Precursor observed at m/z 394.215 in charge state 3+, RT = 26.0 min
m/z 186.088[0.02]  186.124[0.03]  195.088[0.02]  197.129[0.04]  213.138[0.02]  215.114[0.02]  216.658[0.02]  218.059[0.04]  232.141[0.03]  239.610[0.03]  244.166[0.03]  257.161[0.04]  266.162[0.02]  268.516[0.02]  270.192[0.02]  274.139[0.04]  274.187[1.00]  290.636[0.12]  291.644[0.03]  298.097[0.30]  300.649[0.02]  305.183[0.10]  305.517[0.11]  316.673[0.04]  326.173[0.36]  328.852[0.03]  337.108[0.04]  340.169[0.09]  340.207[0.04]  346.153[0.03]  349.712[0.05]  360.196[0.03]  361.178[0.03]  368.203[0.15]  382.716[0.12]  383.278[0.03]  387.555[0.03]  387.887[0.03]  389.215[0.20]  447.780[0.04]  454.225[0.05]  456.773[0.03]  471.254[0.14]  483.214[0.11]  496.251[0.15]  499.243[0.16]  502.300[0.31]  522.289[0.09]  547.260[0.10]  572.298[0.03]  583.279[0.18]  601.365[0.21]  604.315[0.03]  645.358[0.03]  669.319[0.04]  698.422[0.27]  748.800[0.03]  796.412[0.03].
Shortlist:
- HC[Carbamidomethyl]GKPVIDVR	very high
Chemical formula: C50H85N17O14S
Calculated mass: 1179.6183 Da
Backbone bonds with an ion: 7 of 9
Protein: Headcase protein homolog (HECA, Q9UBI9)
Position in protein: 496-505
Interpreted peaks: 274.19 is y2, 502.30 is y4, 298.10 is b2, 698.42 is y6, 601.37 is y5, 389.22 is y3, 290.64 is b5++, 483.21 is b4, 522.29 is y9++, 340.17 is b6++, 454.23 is b8++, 349.71 is y6++, 337.11 is b3-H2O, 218.06 is internal C[Carbamidomethyl]G, 197.13 is internal PV, 257.16 is y2-NH3, 186.12 is internal GK, 346.15 is internal C[Carbamidomethyl]GK

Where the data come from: The sample analysed here came from Homo sapiens. Sample conditions: run type: fraction series; material: cell lysate tryptic digest; method: 2D SCX-RP UHPLC-MS/MS, long gradients; fraction: SCX 500 mM salt step. The peptides result from digestion with trypsin. Fragmentation used: HCD.